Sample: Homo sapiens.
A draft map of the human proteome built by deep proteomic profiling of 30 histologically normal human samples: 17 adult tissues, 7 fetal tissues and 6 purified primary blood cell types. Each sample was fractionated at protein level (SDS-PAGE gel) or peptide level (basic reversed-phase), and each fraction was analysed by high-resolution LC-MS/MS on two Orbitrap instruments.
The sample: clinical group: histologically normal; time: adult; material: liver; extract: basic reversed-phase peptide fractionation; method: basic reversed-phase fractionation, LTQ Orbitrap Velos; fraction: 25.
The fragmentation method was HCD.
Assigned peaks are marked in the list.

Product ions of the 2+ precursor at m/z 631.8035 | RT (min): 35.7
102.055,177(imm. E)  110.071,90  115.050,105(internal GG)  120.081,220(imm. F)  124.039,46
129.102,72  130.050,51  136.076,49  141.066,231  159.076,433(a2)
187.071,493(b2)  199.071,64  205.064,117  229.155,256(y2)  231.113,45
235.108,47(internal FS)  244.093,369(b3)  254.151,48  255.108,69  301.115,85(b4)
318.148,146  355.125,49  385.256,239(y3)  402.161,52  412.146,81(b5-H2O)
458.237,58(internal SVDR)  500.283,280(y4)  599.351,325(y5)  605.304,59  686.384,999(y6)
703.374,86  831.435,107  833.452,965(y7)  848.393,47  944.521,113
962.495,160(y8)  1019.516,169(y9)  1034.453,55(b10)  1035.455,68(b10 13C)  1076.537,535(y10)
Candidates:
1. GEGGEFSVDRPI [0.99]
Chemical formula: C54H83N15O20 | Backbone bonds with an ion: 9 of 11 | Protein's organism: Homo sapiens | Neutral mass: 1261.592 Da | Residues whose order the peaks leave open: G1-E2, P11-I12